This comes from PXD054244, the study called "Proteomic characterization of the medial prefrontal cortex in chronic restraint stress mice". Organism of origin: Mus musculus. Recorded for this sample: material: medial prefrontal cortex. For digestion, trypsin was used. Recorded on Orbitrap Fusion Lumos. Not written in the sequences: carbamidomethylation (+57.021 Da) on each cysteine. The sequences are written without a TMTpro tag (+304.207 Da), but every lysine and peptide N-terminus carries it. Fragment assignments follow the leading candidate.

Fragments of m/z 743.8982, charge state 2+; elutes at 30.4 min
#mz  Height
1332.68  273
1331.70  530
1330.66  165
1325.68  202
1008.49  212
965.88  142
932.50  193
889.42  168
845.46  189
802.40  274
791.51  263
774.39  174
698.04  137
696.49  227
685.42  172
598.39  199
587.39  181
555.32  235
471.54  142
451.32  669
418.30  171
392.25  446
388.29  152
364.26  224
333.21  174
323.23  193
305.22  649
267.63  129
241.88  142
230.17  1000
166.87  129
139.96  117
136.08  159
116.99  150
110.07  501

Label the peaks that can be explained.
136.08	Y immonium
305.22	intact tag
364.26	a1
392.25	b1
451.32	y1
555.32	b2
598.39	y2
685.42	y3
845.46	y4
889.42	b5
932.50	y5

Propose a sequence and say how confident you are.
{"SYSCSFK": "99%"}